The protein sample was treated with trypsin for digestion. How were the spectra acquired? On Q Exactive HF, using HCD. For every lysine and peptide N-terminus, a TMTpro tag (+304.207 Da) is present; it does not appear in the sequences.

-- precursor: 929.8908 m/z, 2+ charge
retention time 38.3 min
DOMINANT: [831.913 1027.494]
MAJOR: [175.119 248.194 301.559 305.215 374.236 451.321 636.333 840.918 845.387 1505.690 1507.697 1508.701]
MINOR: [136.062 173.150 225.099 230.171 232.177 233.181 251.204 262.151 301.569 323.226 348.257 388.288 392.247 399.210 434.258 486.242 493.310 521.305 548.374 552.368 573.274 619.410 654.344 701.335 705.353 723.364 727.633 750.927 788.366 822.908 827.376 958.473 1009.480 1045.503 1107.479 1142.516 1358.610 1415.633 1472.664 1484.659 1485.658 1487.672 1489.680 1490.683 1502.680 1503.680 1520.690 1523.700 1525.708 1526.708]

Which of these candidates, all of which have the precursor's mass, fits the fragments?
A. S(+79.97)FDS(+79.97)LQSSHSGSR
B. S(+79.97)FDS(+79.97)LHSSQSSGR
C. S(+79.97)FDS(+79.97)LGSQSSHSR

C - S(+79.97)FDS(+79.97)LGSQSSHSR. Match counts for b and y ions: 4 for A, 3 for B and 9 for C.

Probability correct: 99%
Peak assignments: [(1027.494, "y10-H3PO4"), (636.333, "b3-H3PO4"), (305.215, "cleaved tag"), (845.387, "y8"), (175.119, "y1"), (958.473, "y9"), (573.274, "y5"), (701.335, "y6"), (1142.516, "y11-H3PO4"), (827.376, "y8-H2O"), (486.242, "y4"), (788.366, "y7"), (521.305, "b2-H3PO4"), (399.210, "y3"), (262.151, "y2")]